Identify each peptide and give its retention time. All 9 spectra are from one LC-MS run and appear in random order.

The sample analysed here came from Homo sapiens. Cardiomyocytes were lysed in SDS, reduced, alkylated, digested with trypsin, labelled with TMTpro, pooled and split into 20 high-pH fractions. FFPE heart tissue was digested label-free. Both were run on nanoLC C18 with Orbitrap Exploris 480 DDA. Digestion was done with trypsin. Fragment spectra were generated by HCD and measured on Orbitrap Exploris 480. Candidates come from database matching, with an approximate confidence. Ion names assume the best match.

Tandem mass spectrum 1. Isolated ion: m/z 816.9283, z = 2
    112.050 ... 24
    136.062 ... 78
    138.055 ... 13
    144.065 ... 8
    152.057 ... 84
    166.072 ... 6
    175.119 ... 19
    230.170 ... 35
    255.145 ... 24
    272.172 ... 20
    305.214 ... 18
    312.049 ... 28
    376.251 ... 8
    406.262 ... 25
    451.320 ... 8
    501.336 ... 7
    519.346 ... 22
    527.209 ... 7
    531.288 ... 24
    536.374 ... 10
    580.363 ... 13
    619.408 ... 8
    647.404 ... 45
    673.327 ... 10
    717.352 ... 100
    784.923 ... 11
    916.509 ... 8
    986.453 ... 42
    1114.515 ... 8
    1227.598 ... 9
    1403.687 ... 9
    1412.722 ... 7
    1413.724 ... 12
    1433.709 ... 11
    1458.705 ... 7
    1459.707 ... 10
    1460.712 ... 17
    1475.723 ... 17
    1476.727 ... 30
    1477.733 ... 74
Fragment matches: y1 (175.119) | y2 (272.172) | y5 (531.288) | y7 (717.352) | y10 (986.453) | y11 (1114.515) | y12 (1227.598) | b1 (406.262) | b2 (519.346) | b3 (647.404) | b6 (916.509) | y2-17 (255.145) | b2-18 (501.336) | a3 (619.408) | internal-PGDGEA (527.209) | whole tag (305.214)
Assignment: [TMTpro]-TLQPGDGEASTPR
Probability correct: 99%
RT: 59.8 min

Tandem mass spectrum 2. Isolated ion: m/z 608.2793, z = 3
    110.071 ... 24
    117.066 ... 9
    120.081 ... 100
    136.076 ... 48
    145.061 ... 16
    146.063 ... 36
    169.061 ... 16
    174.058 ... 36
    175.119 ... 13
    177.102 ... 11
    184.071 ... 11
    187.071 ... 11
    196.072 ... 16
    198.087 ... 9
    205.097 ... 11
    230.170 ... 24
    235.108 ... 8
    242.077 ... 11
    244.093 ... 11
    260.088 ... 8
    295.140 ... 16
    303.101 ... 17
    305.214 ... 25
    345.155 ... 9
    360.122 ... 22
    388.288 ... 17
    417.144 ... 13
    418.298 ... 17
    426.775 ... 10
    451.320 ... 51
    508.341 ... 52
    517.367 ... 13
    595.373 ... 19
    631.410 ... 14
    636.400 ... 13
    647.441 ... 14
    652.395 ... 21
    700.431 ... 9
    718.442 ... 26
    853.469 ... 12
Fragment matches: y1 (451.320) | y2 (508.341) | y3 (595.373) | y4 (652.395) | y7 (853.469) | b1 (174.058) | b2 (303.101) | b3 (360.122) | b4 (417.144) | a1 (146.063) | internal-GS-28 (117.066) | internal-GS (145.061) | internal-EG-18 (169.061) | internal-GF-28 (177.102) | internal-EG (187.071) | internal-GF (205.097) | internal-GSD-18 (242.077) | internal-EGG (244.093) | internal-GSD (260.088) | immonium F (120.081) | whole tag (305.214)
Assignment: [Acetyl]-MEGGFGSDFGGSGSGK[TMTpro]
Probability correct: 99%
RT: 96.1 min

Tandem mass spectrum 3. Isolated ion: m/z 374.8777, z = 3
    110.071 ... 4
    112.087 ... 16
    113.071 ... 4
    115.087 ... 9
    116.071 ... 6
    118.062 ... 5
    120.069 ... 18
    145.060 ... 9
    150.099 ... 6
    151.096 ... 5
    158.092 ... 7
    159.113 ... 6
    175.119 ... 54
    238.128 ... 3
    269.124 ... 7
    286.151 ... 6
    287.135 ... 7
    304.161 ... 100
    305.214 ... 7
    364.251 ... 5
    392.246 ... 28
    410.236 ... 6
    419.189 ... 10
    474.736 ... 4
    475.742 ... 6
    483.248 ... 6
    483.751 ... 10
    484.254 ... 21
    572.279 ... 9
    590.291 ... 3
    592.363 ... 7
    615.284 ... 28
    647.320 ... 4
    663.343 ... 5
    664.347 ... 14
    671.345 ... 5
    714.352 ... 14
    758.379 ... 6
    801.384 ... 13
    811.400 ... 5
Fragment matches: y1 (175.119) | y2 (304.161) | y3 (419.189) | b1 (392.246) | b5^2+ (410.236) | y1-17 (158.092) | y2-18 (286.151) | y2-17 (287.135) | y5-17 (615.284) | y6-17 (714.352) | a1 (364.251) | immonium R-17 (112.087) | whole tag (305.214)
Assignment: [TMTpro]-SVGRDER
Probability correct: 98%
RT: 31.7 min

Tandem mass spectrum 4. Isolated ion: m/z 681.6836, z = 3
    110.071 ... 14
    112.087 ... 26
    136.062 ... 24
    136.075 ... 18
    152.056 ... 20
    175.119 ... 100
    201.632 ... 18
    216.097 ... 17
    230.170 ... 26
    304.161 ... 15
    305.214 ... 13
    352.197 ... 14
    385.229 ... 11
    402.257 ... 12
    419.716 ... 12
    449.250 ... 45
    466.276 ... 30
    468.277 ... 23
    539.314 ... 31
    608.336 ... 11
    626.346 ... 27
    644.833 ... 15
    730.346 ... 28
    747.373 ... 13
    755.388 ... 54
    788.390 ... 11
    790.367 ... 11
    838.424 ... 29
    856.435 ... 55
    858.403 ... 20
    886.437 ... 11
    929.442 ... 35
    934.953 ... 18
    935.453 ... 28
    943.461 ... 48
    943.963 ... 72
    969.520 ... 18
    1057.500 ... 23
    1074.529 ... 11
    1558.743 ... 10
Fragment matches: y1 (175.119) | y3 (402.257) | y3^2+ (201.632) | y6 (747.373) | y9 (1074.529) | y11^2+ (644.833) | y14^2+ (788.390) | b1 (468.277) | b2 (539.314) | b3 (626.346) | b4 (755.388) | b5 (856.435) | b6 (969.520) | y3-17 (385.229) | y6-17 (730.346) | y7-17 (858.403) | y8-17 (929.442) | y9-17 (1057.500) | y14-17 (1558.743) | b3-18 (608.336) | b5-18 (838.424) | internal-QS (216.097) | immonium R-17 (112.087) | immonium Y (136.075) | whole tag (305.214)
Assignment: [TMTpro]-YASETLQAQSEEARR
Probability correct: 99%
RT: 62.1 min

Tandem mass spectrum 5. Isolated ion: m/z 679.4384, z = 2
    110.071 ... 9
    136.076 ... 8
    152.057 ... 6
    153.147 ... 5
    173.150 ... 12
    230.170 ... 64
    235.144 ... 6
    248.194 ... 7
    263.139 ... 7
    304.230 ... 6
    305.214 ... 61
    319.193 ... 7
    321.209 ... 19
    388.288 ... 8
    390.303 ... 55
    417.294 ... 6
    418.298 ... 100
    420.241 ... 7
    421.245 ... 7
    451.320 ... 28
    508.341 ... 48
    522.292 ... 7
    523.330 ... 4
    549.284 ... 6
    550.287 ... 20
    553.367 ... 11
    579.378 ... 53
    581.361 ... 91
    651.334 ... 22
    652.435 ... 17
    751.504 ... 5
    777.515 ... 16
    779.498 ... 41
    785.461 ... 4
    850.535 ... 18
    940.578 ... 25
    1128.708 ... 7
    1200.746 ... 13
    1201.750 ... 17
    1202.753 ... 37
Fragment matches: y1 (451.320) | y2 (508.341) | y3 (579.378) | y5 (777.515) | y6 (940.578) | b1 (418.298) | b2 (581.361) | b4 (779.498) | b5 (850.535) | a1 (390.303) | a2 (553.367) | a3 (652.435) | a4 (751.504) | internal-YV-28 (235.144) | internal-YV (263.139) | immonium Y (136.076) | whole tag (305.214)
Assignment: [TMTpro]-IYVVAGK[TMTpro]
Probability correct: 98%
RT: 91.4 min

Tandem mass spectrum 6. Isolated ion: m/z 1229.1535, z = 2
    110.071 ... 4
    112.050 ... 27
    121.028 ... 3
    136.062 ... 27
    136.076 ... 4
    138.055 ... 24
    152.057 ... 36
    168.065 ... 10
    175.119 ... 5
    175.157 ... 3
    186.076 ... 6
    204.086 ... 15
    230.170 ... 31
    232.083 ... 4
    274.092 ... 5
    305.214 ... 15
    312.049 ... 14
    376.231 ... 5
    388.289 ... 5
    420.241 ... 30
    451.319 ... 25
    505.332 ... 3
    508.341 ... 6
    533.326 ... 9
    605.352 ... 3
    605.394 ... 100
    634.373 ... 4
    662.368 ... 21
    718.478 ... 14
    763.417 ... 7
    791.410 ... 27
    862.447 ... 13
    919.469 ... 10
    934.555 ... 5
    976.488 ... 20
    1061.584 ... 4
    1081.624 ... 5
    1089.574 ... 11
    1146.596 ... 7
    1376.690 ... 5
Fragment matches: y1 (451.319) | y2 (508.341) | y3 (605.394) | y4 (718.478) | y6 (934.555) | y7 (1081.624) | b1 (420.241) | b2 (533.326) | b3 (662.368) | b4 (791.410) | b5 (862.447) | b6 (919.469) | b7 (976.488) | b8 (1089.574) | b9 (1146.596) | b11 (1376.690) | a2 (505.332) | a3 (634.373) | a4 (763.417) | a8 (1061.584) | whole tag (305.214)
Assignment: [TMTpro]-DLEEAGGLGTEFSELPGK[TMTpro]
Probability correct: 99%
RT: 110.7 min

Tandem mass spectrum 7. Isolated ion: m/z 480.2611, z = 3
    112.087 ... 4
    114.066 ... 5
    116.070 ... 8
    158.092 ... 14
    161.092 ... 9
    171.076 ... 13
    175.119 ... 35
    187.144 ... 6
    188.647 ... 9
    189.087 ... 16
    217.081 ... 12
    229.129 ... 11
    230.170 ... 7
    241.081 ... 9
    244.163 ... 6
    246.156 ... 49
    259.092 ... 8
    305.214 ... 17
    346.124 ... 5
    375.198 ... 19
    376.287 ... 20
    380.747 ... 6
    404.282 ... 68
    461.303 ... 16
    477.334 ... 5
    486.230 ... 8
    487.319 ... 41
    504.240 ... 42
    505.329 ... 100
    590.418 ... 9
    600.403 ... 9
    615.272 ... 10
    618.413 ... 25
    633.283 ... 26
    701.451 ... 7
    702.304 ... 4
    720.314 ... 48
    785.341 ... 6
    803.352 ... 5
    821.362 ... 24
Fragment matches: y1 (175.119) | y2 (246.156) | y3 (375.198) | y4 (504.240) | y5 (633.283) | y6 (720.314) | y7 (821.362) | b1 (404.282) | b2 (505.329) | b3 (618.413) | y1-17 (158.092) | y2-17 (229.129) | y4-18 (486.230) | y5-18 (615.272) | y6-18 (702.304) | y7-18 (803.352) | b2-18 (487.319) | b3-18 (600.403) | b4-18 (701.451) | a1 (376.287) | a2 (477.334) | a3 (590.418) | internal-TS-28 (161.092) | internal-TS-18 (171.076) | internal-TS (189.087) | internal-SE (217.081) | internal-EE-18 (241.081) | internal-EE (259.092) | internal-SEE (346.124) | immonium R-17 (112.087) | whole tag (305.214)
Assignment: [TMTpro]-VTLTSEEEAR
Probability correct: 99%
RT: 67.7 min

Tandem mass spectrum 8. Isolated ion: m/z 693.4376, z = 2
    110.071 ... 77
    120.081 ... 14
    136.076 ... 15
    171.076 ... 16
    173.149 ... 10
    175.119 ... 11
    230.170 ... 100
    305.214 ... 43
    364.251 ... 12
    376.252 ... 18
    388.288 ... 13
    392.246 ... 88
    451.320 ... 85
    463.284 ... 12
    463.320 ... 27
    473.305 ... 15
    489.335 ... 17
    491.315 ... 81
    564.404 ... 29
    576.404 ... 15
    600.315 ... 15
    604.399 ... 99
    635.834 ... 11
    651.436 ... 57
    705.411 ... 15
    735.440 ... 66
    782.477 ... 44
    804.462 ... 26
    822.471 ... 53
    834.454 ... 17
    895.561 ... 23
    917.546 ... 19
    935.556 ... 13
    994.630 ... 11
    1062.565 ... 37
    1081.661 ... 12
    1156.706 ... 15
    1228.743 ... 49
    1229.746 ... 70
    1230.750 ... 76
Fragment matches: y1 (451.320) | y2 (564.404) | y3 (651.436) | y4 (782.477) | y5 (895.561) | y6 (994.630) | b1 (392.246) | b2 (491.315) | b3 (604.399) | b4 (735.440) | b5 (822.471) | b6 (935.556) | b2-18 (473.305) | b5-18 (804.462) | b6-18 (917.546) | a1 (364.251) | a2 (463.320) | a3 (576.404) | whole tag (305.214)
Assignment: [TMTpro]-SVLMSLK[TMTpro]
Probability correct: 99%
RT: 101.9 min

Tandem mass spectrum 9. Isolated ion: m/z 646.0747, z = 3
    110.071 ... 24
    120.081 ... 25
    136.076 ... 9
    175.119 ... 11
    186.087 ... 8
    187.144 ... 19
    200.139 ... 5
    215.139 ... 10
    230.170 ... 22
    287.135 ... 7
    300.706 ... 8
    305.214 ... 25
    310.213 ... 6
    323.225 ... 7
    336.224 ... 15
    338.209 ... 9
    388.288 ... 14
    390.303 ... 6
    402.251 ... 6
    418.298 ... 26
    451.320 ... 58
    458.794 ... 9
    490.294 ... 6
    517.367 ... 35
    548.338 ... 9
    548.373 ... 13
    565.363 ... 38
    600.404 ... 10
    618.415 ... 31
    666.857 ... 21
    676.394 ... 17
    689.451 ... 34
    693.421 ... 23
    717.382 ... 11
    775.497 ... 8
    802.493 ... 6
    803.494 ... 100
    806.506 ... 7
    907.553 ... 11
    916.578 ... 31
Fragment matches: y1 (451.320) | y2 (565.363) | y3 (693.421) | y4 (806.506) | y5 (907.553) | b1 (418.298) | b2 (517.367) | b3 (618.415) | b4 (689.451) | b5 (803.494) | b6 (916.578) | y2-17 (548.338) | y3-17 (676.394) | b3-18 (600.404) | a1 (390.303) | a5 (775.497) | internal-AN (186.087) | internal-IT-28 (187.144) | internal-IT (215.139) | internal-TAN (287.135) | whole tag (305.214)
Assignment: [TMTpro]-LVTANLITIQNK[TMTpro]
Probability correct: 99%
RT: 110.7 min